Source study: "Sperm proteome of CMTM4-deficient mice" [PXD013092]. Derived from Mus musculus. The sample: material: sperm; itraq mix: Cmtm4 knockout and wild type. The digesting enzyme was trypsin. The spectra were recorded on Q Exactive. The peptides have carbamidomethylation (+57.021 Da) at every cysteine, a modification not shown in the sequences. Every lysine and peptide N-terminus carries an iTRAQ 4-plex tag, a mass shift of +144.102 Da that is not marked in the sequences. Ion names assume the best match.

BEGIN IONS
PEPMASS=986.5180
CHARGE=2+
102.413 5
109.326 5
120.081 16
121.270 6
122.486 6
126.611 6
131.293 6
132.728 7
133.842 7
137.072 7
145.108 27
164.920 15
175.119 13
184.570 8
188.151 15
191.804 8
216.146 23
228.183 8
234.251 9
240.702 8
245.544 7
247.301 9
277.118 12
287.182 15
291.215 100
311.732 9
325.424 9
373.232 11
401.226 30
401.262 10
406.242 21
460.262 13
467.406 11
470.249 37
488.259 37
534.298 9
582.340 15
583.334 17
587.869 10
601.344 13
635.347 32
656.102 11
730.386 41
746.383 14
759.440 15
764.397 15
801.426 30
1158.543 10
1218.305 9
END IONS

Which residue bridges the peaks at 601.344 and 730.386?
Taking the difference yields 129.042, in agreement with glutamate (E), residue mass 129.043.

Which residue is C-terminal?
Lysine, symbol K.

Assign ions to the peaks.
120.08 (F immonium); 145.11 (intact tag); 188.15 (a1); 216.15 (b1); 277.12 (int FE); 287.18 (b2); 291.22 (y1); 373.23 (a3); 401.23 (b3); 406.24 (y2); 460.26 (a4); 470.25 (b4-18); 488.26 (b4); 534.30 (y3); 583.33 (b5-18); 601.34 (b5); 635.35 (y4); 730.39 (b6); 746.38 (y5-18); 764.40 (y5); 801.43 (b7)

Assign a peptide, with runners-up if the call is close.
AANSLEAFIFETQDK
Match confidence: very high, 99%

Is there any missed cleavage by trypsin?
The peptide contains none.

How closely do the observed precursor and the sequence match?
+1.1 ppm, based on a calculated m/z of 986.5169.